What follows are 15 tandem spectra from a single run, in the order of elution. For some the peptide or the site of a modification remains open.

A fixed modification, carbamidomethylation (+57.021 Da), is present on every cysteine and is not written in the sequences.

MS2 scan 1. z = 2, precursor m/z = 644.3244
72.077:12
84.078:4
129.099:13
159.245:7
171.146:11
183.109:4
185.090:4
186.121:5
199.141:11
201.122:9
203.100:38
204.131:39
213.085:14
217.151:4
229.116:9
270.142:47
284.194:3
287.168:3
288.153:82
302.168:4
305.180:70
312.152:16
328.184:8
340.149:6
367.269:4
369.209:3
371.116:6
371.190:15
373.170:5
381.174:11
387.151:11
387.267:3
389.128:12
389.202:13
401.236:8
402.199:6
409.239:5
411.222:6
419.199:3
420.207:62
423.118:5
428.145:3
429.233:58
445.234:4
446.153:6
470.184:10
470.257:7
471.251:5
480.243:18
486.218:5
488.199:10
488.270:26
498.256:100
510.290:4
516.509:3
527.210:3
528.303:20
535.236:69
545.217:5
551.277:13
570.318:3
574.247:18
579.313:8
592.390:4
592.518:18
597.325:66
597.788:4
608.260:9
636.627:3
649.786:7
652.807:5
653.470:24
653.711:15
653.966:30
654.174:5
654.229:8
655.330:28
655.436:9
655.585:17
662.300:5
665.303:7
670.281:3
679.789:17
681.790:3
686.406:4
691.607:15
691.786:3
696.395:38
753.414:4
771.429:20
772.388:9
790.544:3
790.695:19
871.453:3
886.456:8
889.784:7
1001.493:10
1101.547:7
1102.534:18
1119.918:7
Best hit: unknown

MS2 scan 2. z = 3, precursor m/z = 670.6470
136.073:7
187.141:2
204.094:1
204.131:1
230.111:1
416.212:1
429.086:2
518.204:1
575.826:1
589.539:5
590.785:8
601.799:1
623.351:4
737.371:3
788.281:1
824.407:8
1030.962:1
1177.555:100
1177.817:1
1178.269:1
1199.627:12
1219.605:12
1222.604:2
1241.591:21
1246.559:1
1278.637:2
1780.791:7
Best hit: TKPEDYDYAVFHQPN(+0.98)GK, probability 40%
Annotation: 1780.791 y15 | 416.212 y4 | 204.131 y2

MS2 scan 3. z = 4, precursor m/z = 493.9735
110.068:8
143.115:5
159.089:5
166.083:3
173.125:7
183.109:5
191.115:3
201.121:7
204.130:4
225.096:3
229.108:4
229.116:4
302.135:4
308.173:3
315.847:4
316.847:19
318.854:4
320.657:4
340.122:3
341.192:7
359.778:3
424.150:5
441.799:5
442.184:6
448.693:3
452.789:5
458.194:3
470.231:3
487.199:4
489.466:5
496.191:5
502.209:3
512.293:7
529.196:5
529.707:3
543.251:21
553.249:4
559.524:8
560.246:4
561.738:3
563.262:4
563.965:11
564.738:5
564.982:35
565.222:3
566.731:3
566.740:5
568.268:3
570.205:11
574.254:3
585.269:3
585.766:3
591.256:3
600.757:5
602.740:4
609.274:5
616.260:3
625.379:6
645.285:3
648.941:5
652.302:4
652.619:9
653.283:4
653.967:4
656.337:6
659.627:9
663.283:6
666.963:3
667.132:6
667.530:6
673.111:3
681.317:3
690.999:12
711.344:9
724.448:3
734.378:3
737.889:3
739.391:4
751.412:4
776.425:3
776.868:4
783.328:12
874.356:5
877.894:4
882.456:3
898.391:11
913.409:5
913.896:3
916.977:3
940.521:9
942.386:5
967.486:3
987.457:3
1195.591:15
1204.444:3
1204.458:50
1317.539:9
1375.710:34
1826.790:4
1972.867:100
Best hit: FAETNNLNFDLLSDHGK with a potassium ion in place of a proton (+37.956 Da); the site is not settled, probability 90%
Source protein: Peroxiredoxin (CPM_0883, A0A1N5UCL2)
Annotation: 1972.867 precursor | 1204.458 b10 | 543.251 y5 | 1317.539 b11 | 341.192 y3 | 656.337 y6 | 942.386 b8 | 609.274 y16 3+ | 489.466 precursor-H2O 4+ | 913.409 y16 2+ | 877.894 y15 2+ | 1826.790 b16 | 751.412 y7-H2O | 204.130 y2 | 191.115 a2 | 913.896 b16 2+

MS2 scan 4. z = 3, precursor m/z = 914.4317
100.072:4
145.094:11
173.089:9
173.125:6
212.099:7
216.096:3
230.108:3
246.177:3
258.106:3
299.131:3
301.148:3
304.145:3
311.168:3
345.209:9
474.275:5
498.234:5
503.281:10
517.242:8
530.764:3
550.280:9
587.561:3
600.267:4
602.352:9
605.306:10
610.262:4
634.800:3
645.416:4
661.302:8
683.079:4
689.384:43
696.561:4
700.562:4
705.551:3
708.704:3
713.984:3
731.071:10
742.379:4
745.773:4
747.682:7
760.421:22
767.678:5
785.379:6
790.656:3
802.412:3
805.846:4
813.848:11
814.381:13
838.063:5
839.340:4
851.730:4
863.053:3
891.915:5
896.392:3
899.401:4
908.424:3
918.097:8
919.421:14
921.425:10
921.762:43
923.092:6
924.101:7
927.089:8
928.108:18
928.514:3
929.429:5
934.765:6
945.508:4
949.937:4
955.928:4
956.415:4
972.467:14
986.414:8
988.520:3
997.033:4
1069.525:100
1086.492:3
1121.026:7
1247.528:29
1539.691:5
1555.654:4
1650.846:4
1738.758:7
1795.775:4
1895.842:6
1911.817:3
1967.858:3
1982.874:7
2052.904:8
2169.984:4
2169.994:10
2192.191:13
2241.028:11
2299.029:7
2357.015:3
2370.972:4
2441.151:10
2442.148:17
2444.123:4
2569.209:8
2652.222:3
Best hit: ATGASIASSVDELSPSDLGNAASVEQVK and a potassium ion in place of a proton (+37.956 Da), position not fixed by the fragments, probability 40%
Annotation: 689.384 y6 | 760.421 y7 | 2442.148 y24 M+1 | 2241.028 y22 | 2169.994 y21 | 503.281 y4 | 2441.151 y24 | 602.352 y5 | 173.089 b2 | 2052.904 b22 | 2569.209 y26 | 1121.026 y22 2+ | 212.099 b3-H2O | 1539.691 y15 | 838.063 y25 3+ | 945.508 y9 | 216.096 int(GAS) | 908.424 precursor-H2O 3+ | 2652.222 y27-H2O | 246.177 y2 | 634.800 y12 2+ | 301.148 b4

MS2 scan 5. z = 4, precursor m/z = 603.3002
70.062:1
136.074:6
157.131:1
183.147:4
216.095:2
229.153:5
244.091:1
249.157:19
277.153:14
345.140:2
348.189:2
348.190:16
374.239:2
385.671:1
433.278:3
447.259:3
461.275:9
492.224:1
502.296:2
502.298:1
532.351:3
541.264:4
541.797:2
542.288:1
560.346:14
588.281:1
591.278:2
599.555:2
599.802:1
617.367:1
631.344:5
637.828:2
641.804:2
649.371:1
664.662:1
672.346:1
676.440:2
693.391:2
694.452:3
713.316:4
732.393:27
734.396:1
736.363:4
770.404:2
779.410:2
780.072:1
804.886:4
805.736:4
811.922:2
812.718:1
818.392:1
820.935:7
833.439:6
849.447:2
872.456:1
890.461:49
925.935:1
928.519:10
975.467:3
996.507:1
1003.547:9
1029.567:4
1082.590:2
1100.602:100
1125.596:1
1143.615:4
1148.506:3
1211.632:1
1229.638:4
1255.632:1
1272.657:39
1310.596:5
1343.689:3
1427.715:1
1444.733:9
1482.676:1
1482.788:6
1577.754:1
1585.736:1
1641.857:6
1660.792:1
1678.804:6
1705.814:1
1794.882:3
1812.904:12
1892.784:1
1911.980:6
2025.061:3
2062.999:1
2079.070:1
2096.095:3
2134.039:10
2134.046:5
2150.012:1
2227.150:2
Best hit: YLALVGDPVTNEPIGTTEQNLK plus a potassium ion in place of a proton (+37.956 Da), site not determined, probability 90%
Source protein: Rubrerythrin (CPM_0888, A0A1N5UCG9)
Annotation: 1100.602 y10 | 890.461 y8 | 732.393 b7 | 249.157 a2 | 348.190 b3 | 560.346 b5 | 277.153 b2 | 928.519 b9 | 461.275 b4 | 1003.547 y9 | 136.074 immonium Y | 833.439 y7 | 1678.804 b16 | 631.344 y5 | 1310.596 b12 | 2134.046 y20 | 1029.567 b10 | 1143.615 b11 | 532.351 a5 | 975.467 y18 2+ | 433.278 a4 | 374.239 y3 | 541.797 y10-H2O 2+ | 1082.590 y10-H2O | 2062.999 y19 | 1660.792 b16-H2O | 872.456 y8-H2O | 542.288 y10-NH3 2+ | 617.367 b6 | 1482.676 y13 | 502.298 y4 | 1125.596 b11-H2O | 925.935 y17 2+ | 1577.754 b15

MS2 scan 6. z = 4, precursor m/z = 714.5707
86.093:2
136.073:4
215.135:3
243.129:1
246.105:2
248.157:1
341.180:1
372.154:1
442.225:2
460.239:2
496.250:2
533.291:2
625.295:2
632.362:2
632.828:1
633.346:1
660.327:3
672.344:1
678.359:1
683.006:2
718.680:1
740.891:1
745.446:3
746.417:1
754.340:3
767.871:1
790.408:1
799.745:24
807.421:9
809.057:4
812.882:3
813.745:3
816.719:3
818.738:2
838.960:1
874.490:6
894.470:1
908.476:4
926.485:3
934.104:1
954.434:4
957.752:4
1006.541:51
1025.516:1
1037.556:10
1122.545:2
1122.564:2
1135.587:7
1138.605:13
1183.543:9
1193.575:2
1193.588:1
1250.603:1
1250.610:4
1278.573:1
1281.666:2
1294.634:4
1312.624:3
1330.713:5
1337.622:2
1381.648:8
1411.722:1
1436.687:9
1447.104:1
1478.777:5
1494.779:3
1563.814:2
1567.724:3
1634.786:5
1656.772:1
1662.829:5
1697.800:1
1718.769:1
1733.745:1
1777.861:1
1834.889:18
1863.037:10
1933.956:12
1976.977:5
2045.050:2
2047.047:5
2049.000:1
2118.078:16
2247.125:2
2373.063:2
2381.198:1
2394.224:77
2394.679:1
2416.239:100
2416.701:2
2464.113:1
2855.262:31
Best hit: LATPANWQEGDPGVMGAPGTLEESYAR with a calcium ion in place of two protons (+37.947 Da); the site is not settled, probability 40%
Annotation: 2855.262 precursor | 1381.648 y13 | 1634.786 y16 | 136.073 immonium Y | 754.340 y6 | 1122.545 y10 | 625.295 y5 | 496.250 y4 | 1193.575 y11 | 1250.603 y12 | 1733.745 b17

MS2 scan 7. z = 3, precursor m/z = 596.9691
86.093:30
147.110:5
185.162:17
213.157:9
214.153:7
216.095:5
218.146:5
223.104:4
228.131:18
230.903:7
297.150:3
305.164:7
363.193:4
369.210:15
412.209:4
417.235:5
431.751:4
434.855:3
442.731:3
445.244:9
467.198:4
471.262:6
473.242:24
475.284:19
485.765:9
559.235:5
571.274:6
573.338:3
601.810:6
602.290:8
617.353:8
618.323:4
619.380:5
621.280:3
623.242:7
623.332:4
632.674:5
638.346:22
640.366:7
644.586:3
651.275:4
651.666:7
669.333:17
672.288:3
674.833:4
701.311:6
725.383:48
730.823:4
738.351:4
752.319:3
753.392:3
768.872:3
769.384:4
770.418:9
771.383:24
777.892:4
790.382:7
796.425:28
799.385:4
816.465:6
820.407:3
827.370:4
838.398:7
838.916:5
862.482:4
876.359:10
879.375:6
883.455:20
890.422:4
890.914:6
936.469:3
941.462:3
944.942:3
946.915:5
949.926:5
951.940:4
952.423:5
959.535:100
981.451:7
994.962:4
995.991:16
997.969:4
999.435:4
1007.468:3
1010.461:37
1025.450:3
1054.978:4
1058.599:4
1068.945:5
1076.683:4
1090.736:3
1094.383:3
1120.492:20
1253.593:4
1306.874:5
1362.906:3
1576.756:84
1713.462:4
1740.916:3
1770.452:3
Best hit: LVTNLDDLSASYLGSAK + a sodium ion in place of a proton (+21.982 Da) (site open), probability 90%
Source protein: Thermosome subunit alpha (CPM_1359, A0A1N5VEY8)
Annotation: 1576.756 y15 | 725.383 y7 | 86.093 immonium L/I | 796.425 y8 | 638.346 y6 | 883.455 y9 | 475.284 y5 | 185.162 a2 | 213.157 b2 | 838.398 y16 2+ | 147.110 y1 | 216.095 int(GSA) | 218.146 y2 | 363.193 y7 2+ | 738.351 y14 2+

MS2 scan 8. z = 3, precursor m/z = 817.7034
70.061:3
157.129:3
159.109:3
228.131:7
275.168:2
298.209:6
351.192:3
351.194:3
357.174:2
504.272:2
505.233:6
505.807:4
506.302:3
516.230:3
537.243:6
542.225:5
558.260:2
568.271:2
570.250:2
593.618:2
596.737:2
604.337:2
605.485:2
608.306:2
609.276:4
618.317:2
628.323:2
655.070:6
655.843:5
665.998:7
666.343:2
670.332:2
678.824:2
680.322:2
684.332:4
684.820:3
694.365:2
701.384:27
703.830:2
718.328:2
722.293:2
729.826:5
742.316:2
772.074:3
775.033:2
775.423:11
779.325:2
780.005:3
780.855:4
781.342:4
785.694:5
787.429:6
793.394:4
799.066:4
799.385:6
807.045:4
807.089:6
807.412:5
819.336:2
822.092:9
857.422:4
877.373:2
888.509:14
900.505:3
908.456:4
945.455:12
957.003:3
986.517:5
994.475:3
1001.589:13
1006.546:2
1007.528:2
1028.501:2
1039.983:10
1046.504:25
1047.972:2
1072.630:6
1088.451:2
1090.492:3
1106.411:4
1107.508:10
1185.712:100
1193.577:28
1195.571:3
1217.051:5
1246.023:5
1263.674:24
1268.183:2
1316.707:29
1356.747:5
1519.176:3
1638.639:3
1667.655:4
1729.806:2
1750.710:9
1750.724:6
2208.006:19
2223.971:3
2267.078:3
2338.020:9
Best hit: no confident match

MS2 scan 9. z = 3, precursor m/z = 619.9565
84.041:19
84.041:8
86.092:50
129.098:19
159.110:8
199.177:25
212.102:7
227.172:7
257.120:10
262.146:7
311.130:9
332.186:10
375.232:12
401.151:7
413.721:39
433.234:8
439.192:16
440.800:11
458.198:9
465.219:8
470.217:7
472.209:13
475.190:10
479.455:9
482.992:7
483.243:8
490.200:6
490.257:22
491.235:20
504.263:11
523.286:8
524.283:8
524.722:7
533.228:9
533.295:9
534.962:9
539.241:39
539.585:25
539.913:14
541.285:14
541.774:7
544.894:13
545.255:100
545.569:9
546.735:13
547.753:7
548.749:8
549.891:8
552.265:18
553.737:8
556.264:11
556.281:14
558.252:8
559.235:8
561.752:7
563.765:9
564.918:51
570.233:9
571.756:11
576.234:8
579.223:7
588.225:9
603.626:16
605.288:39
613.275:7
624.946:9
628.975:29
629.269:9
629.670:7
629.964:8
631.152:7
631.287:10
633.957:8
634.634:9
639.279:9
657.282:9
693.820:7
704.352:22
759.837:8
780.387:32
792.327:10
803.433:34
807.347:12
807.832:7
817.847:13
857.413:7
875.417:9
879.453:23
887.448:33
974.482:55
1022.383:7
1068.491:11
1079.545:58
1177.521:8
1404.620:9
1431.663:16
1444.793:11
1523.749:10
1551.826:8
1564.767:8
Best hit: ILPNYDVDSVVDDISR plus a calcium ion in place of two protons (+37.947 Da), site not determined, probability 40%
Annotation: 605.288 y5 | 803.433 y7 | 199.177 a2 | 704.352 y6 | 490.257 y4 | 375.232 y3 | 807.347 y14-H2O 2+ | 571.756 y10 2+ | 629.269 y11 2+ | 262.146 y2 | 807.832 y14-NH3 2+ | 227.172 b2

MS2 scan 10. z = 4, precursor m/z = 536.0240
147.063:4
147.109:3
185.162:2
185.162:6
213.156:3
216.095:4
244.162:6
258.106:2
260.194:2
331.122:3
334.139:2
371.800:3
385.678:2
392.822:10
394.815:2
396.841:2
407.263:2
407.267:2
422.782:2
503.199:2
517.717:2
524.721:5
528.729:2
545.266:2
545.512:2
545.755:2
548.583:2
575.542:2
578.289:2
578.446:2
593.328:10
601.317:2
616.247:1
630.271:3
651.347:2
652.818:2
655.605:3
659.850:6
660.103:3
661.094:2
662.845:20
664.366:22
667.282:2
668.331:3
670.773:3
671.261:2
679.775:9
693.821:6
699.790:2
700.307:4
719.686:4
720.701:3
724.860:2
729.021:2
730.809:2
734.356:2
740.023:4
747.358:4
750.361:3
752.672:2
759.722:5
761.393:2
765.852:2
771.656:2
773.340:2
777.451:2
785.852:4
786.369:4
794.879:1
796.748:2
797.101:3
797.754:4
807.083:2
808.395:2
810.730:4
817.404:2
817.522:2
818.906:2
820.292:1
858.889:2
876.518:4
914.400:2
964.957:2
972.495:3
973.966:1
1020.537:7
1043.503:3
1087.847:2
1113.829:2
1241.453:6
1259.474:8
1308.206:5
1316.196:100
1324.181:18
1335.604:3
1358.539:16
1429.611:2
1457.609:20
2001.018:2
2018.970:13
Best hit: no reliable match

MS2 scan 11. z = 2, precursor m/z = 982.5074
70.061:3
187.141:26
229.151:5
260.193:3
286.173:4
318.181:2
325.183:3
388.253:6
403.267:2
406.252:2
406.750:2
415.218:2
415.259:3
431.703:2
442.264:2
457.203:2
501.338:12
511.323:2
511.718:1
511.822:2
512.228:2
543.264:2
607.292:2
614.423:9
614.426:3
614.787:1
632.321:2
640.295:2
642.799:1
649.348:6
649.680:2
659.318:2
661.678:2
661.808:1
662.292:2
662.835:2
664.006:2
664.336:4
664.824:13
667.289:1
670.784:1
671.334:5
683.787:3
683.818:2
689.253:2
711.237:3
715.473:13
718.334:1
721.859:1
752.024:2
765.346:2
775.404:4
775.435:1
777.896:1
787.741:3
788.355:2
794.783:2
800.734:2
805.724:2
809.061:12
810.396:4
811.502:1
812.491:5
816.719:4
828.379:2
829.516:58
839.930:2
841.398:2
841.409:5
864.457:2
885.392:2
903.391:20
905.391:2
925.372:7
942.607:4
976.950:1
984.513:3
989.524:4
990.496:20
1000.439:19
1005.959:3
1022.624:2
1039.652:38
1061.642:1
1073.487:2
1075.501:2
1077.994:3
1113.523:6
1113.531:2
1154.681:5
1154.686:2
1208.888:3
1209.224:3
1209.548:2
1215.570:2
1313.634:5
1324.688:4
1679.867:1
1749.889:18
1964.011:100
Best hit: TLAENAGMDPINTLIQLK with a sodium ion in place of a proton (+21.982 Da); the site is not settled, probability 90%
Source protein: Thermosome subunit alpha (CPM_1359, A0A1N5VEY8)
Annotation: 1964.011 precursor | 829.516 y7 | 1039.652 y9 | 187.141 a2 | 1749.889 y16 | 715.473 y6 | 501.338 y4 | 614.423 y5 | 925.372 b9 | 388.253 y3 | 812.491 y7-NH3 | 286.173 b3 | 942.607 y8 | 775.404 y14 2+ | 260.193 y2 | 511.822 y9-NH3 2+ | 415.218 b4 | 442.264 int(INTL) | 788.355 b8 | 512.228 b5-NH3 | 839.930 y15 2+ | 640.295 b7-NH3 | 511.323 y9-H2O 2+ | 1022.624 y9-NH3 | 811.502 y7-H2O

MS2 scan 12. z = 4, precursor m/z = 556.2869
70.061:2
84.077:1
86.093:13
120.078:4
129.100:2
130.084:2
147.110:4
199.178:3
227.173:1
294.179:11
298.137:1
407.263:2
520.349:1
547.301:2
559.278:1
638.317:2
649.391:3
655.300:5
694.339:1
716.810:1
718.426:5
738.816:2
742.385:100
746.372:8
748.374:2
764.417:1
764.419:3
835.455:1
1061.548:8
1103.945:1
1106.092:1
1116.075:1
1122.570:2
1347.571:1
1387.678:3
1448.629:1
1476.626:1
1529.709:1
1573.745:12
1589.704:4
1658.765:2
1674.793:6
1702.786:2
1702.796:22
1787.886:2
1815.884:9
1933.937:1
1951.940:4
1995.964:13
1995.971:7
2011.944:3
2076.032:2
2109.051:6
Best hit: IILELANGPTTPEADEILFK + a calcium ion in place of two protons (+37.947 Da) (site open), probability 40%
Annotation: 1995.964 y18 | 1573.745 b15 | 294.179 y2 | 1815.884 b17 | 1674.793 a16 | 2109.051 y19 | 147.110 y1 | 120.078 immonium F | 649.391 y5 | 764.419 y6 | 199.178 a2 | 1387.678 b13 | 1702.786 b16 | 407.263 y3 | 130.084 y1-NH3 | 2076.032 b19 | 835.455 y7 | 227.173 b2 | 520.349 y4

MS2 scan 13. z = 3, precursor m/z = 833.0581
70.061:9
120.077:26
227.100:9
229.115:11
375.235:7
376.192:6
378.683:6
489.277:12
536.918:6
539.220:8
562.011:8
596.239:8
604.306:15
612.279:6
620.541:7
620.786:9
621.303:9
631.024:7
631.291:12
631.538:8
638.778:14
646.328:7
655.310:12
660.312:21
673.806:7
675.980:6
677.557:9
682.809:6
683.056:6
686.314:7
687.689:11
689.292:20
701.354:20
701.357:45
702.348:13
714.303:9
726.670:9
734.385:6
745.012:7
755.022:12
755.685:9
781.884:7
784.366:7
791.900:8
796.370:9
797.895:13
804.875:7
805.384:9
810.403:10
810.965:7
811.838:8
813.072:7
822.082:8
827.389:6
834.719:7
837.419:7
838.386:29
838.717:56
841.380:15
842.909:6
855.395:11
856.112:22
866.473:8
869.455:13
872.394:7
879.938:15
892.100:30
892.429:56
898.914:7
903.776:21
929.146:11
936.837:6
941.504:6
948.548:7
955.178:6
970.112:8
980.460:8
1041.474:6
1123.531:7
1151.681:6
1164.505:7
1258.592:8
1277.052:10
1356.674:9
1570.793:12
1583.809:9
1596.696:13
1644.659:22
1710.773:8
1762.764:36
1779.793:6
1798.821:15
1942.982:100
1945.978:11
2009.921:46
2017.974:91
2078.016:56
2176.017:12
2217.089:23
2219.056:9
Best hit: FSSPELDLPVDGVMALSPDLNSR with a calcium ion in place of two protons (+37.947 Da) (unlocalised), probability 40%
Annotation: 701.357 y6 | 604.306 y5 | 1596.696 b15 | 1570.793 y15 | 2176.017 y20 | 755.022 y21 3+ | 489.277 y4 | 1356.674 y13-H2O | 1123.531 y21-NH3 2+ | 827.389 precursor-NH3 3+ | 376.192 y3

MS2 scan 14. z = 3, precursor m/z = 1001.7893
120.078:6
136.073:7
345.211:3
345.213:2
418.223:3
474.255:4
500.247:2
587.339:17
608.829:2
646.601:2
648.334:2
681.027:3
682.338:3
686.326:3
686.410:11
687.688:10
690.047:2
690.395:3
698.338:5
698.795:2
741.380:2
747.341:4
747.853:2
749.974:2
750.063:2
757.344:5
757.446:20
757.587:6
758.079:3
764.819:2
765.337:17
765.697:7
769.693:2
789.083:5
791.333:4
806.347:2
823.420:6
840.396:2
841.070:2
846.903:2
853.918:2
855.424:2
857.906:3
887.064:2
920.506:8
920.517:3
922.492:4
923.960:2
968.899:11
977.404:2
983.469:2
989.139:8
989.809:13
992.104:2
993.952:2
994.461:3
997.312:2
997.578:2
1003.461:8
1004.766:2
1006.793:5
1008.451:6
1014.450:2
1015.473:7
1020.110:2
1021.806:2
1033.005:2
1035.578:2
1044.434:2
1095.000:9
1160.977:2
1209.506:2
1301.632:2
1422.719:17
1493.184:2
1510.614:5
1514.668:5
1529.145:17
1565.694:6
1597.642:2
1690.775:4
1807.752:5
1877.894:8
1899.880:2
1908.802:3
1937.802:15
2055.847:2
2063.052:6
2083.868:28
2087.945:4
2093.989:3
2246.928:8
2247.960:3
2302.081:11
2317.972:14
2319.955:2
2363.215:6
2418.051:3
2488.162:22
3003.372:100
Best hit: ANNSLWITTSPGDDAPEEFYAVIETPK with a calcium ion in place of two protons (+37.947 Da); the site is not settled, probability 40%
Annotation: 3003.372 precursor | 2083.868 b19 | 757.446 y7 | 1422.719 y12 | 587.339 y5 | 2317.972 b21 | 686.410 y6 | 920.506 y8 | 2246.928 b20 | 136.073 immonium Y | 1510.614 b14 | 1807.752 b17 | 474.255 y4 | 686.326 b6 | 500.247 b5 | 345.213 y3

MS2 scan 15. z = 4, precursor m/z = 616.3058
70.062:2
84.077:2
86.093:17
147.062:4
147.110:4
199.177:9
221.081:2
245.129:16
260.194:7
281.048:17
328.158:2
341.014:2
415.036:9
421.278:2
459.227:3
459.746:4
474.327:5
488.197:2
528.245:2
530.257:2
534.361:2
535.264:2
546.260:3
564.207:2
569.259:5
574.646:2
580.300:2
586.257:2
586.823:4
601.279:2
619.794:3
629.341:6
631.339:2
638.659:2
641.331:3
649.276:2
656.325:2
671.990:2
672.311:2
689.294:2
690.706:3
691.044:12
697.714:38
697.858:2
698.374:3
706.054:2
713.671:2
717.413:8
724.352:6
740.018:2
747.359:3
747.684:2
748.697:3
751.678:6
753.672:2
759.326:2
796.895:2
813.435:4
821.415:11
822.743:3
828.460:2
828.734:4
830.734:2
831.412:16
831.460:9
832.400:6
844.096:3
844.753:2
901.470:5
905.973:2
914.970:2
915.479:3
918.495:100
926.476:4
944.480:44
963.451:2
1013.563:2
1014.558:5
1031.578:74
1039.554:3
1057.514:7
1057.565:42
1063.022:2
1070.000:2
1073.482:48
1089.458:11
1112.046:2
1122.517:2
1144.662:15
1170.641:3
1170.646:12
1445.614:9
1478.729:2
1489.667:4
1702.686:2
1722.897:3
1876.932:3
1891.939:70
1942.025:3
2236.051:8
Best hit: no peptide assigned

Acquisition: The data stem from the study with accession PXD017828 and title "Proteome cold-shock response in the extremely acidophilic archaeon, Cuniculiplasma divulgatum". The sample material stems from Cuniculiplasma divulgatum. Conditions of this sample: strain: S5 (JCM 30642T); material: cells; medium: modified DSMZ medium 88. Proteolysis was carried out with trypsin.